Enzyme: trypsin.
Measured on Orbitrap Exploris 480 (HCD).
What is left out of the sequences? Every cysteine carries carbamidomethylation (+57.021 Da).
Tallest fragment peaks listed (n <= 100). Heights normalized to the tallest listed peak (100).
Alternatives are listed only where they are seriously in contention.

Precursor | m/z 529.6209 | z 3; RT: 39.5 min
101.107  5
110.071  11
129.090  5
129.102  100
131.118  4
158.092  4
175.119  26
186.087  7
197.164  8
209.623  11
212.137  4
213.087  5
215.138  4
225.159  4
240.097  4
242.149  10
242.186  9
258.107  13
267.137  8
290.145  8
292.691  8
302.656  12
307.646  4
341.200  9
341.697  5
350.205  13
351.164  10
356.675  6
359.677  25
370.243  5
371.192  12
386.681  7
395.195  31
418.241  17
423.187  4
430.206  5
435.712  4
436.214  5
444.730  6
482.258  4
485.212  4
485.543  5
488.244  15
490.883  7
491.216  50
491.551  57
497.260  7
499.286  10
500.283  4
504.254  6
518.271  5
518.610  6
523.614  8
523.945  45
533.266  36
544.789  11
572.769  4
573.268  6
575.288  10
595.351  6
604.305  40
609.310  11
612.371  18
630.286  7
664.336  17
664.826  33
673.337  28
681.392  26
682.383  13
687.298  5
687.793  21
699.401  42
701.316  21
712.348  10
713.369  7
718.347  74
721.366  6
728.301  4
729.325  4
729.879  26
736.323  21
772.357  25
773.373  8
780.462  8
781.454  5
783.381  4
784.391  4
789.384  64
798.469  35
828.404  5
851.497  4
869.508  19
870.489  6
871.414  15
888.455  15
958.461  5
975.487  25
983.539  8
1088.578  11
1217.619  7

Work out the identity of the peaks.
718.35	y6
789.38	y7
523.95	p-NH3^3
699.40	b6
604.31	y5
533.27	y4
798.47	b7
664.83	y12-NH3^2
395.20	y7^2
673.34	y12^2
175.12	y1
729.88	y13^2
681.39	b6-H2O
772.36	y7-NH3
359.68	y6^2
975.49	y9
701.32	y6-NH3
869.51	b8
612.37	b5
418.24	y3
664.34	y12-H2O^2
888.46	y8
488.24	y9^2
258.11	QE internal
682.38	b6-NH3
350.21	b6^2
302.66	y5^2
371.19	LQE internal
209.62	y3^2
544.79	y10^2
609.31	y11^2
1088.58	y10
351.16	y6-NH3^2
499.29	b4
242.15	LQ internal
341.20	b6-H2O^2
242.19	b2
780.46	b7-H2O
523.61	p-H2O^3
290.15	y2
267.14	y4^2
1217.62	y11
386.68	y7-NH3^2
186.09	AN internal
444.73	y8^2
595.35	b5-NH3
721.37	y13-NH3^2
101.11	a1
958.46	y9-NH3
436.21	y8-NH3^2
370.24	b3
851.50	b8-H2O
225.16	b2-NH3
158.09	y1-NH3
482.26	b4-NH3
240.10	QE-H2O internal

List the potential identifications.
KLQEISVANADKDR
P(correct): 99%
Looks chimeric with: IPDDCISAHANQSR/3 at m/z 528.58, with y4 504.25, y5 575.29, y6 712.35, y7 783.38